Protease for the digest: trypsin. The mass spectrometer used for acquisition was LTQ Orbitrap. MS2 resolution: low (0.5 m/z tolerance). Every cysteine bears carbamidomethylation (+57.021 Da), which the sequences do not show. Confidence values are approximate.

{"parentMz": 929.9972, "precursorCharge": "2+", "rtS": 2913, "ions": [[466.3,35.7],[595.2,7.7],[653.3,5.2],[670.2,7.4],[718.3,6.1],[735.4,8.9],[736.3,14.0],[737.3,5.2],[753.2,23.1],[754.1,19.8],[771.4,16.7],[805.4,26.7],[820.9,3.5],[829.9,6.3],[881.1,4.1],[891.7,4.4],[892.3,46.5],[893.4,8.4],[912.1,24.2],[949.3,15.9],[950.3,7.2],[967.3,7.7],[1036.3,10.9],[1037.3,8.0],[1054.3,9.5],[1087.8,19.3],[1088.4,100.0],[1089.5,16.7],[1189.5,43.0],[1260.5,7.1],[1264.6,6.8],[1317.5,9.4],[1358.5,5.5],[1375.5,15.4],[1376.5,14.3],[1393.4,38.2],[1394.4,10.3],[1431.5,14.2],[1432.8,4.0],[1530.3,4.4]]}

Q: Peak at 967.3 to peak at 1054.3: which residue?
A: The residue matching the gap of 87.0 is serine (S), residue mass 87.0.

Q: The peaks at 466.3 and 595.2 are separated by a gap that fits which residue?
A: Peak-to-peak difference 128.9; matches glutamate (E), residue mass 129.0.

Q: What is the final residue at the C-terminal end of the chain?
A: Lysine (K).

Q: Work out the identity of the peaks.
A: y10 = 1088.4, y8 = 892.3, y11 = 1189.5, b14 = 1393.4, y4 = 466.3, y7 = 805.4, b8-H2O = 753.2, y10 M+1 = 1089.5, b8 = 771.4, b10-H2O = 949.3, b14-H2O = 1375.5, y14 = 1431.5, b11-H2O = 1036.3, b14 M+1 = 1394.4, b11 = 1054.3, y13 = 1317.5, y8 M+1 = 893.4, y5 = 595.2, b10 = 967.3, b7 = 670.2, y12 = 1260.5, b13 = 1264.6, y16²⁺ = 829.9, b7-NH3 = 653.3, y16-H2O²⁺ = 820.9

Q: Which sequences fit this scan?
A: LSQVNGATPVSPIEPESK[+6.0201]
Confidence: 0.99

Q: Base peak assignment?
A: The peak at m/z 1088.4 is y10: the last 10 residues (PVSPIEPESK), charge 1+.

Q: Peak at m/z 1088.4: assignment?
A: At m/z 1088.4 the ion is y10, which denotes the last 10 residues (PVSPIEPESK), charge 1+.

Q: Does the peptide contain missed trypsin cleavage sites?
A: No, none.